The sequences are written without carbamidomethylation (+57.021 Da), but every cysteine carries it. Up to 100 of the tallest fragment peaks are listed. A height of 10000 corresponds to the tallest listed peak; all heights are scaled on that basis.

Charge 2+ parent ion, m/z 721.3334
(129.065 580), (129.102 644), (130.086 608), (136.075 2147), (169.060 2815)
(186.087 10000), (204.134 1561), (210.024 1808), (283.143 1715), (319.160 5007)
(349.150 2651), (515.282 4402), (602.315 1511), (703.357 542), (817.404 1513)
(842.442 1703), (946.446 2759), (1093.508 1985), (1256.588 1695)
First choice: GQYFENTSPVDGK (almost certain, 99%)
Mods: none; Molecular formula: C63H92N16O23; Monoisotopic mass: 1440.6521 Da; Error: +0.1 ppm; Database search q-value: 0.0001; Residues the ladder does not order: G1-Q2, P9-V10, G12-K13
Fragment annotation: 186.087 = b2, 319.160 = y3, 515.282 = y5, 169.060 = b2-17, 946.446 = y9, 349.150 = b3, 136.075 = Y immonium, 1093.508 = y10, 1256.588 = y11, 204.134 = y2, 817.404 = y8, 602.315 = y6, 129.102 = y1-18, 130.086 = y1-17, 703.357 = y7

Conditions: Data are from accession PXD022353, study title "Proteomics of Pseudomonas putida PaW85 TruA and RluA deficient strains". Taxonomy: Pseudomonas putida KT2440. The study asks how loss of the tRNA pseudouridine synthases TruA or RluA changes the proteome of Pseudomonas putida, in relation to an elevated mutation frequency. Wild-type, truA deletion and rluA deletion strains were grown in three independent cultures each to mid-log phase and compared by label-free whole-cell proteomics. Peptides were generated by digestion with trypsin. The experiment used LTQ Orbitrap XL as its mass spectrometer.